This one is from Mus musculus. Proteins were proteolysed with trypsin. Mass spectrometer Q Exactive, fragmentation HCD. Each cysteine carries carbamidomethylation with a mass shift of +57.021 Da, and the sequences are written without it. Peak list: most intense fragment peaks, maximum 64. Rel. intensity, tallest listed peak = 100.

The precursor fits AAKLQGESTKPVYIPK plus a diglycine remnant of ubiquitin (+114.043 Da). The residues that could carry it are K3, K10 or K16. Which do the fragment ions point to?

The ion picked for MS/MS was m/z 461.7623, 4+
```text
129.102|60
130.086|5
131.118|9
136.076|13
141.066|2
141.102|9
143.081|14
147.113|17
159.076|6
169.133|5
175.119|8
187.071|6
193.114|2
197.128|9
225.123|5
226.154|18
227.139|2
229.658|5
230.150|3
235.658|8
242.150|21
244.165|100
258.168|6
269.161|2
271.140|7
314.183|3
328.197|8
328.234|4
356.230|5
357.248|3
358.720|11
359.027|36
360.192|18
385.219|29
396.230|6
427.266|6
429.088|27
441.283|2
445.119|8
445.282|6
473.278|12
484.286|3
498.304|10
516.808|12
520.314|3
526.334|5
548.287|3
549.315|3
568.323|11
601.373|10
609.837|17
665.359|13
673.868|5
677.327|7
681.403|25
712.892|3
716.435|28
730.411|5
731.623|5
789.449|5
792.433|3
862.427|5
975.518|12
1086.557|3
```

A modification at K3 accounts for b3 at 385.219, y9^2+ at 516.808 and y11^2+ at 609.837, whereas one at K10 does not. K3 accounts for y2 at 244.165, b3 at 385.219 and y6 at 716.435, which K16 cannot do. The location is K3: AAK(gg)LQGESTKPVYIPK.

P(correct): 99%
Marked peaks: 244.17 -> y2, 129.10 -> y1-H2O, 385.22 -> b3, 716.44 -> y6, 242.15 -> int. LQ, 360.19 -> int. PVY, 226.15 -> y2-H2O, 609.84 -> y11^2+, 147.11 -> y1, 143.08 -> b2, 136.08 -> immonium Y, 665.36 -> y12-NH3^2+, 516.81 -> y9^2+, 473.28 -> int. PVYI, 358.72 -> y6^2+, 498.30 -> b4, 197.13 -> int. PV, 159.08 -> int. GE-CO, 187.07 -> int. GE, 427.27 -> int. AK(gg)L, 673.87 -> y12^2+, 130.09 -> y1-NH3, 169.13 -> int. PV-CO, 730.41 -> y13^2+, 356.23 -> int. K(gg)L, 328.23 -> int. K(gg)L-CO, 230.15 -> int. TK, 484.29 -> int. K(gg)LQ, 357.25 -> y3, 314.18 -> int. AK(gg), 520.31 -> y4, 227.14 -> y2-NH3, 193.11 -> b3^2+